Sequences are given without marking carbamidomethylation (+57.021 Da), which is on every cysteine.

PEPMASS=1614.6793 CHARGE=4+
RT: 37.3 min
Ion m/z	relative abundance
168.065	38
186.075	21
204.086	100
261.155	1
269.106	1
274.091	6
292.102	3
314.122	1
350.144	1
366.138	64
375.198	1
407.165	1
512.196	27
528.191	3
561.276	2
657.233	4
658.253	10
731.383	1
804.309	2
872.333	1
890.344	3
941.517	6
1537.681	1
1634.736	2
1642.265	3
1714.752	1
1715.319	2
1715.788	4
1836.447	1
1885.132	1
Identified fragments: none
Match: unknown
Precursor neutral mass: 6454.688 Da

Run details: Digestion: trypsin. Which fragmentation method? HCD.